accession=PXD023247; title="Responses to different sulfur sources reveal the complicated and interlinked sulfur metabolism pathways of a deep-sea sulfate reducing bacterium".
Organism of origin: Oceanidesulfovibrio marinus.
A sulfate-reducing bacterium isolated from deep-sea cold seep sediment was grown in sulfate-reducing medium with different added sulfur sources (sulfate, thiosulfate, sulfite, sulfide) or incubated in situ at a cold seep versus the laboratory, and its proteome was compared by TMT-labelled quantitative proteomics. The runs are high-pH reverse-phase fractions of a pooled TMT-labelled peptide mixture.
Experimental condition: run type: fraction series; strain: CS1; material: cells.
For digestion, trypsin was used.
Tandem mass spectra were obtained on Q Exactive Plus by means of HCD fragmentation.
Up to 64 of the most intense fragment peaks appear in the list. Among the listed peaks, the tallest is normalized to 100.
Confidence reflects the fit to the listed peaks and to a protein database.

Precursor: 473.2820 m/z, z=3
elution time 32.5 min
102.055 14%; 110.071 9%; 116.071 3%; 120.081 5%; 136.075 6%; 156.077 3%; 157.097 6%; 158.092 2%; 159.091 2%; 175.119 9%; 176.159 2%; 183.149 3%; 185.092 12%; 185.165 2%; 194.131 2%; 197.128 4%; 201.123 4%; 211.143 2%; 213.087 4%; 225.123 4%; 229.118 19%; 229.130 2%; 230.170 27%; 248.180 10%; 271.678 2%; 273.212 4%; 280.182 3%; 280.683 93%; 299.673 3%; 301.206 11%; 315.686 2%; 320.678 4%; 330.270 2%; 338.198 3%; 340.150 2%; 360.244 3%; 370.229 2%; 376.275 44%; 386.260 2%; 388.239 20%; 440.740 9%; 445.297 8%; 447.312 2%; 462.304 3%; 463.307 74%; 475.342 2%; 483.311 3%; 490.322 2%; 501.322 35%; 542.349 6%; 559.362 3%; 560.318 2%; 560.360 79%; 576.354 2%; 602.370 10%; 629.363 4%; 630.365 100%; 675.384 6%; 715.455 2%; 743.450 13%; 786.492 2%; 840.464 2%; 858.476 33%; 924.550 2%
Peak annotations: 376.275 [y1 +K(tmt)], 463.307 [y2 +S], 560.360 [y3 +P], 280.683 [y3++], 675.384 [y4 +D], 338.198 [y4++], 301.206 [b1 +(tmt)-A], 388.239 [b2 +S], 501.322 [b3 +L], 630.365 [b4 +E], 743.450 [b5 +L], 858.476 [b6 +D], 445.297 [y2-H2O], 542.349 [y3-H2O], 271.678 [y3-H2O++], 370.229 [b2-H2O], 483.311 [b3-H2O], 840.464 [b6-H2O], 273.212 [a1], 360.244 [a2], 602.370 [a4], 715.455 [a5], 157.097 [int PS-CO], 185.092 [int PS], 201.123 [int SL], 213.087 [int DP], 229.118 [int LD], 102.055 [immonium E], 230.170 [intact tag]
Peptide: (tmt)-ASLELDPSK(tmt)
Confidence: 99%
Not ruled out: none found
Modifications: a TMT 6/10/11-plex tag on the N-terminus and a TMT 6/10/11-plex tag on K9; Elemental formula: C57[13C]8H110N12[15N]2O20; Calculated monoisotopic mass: 1416.8230 Da; Error: +0.8 ppm; Share of listed intensity explained: 84%; Cleavages seen: 8 of 8; Measured neutral mass: 1416.824 Da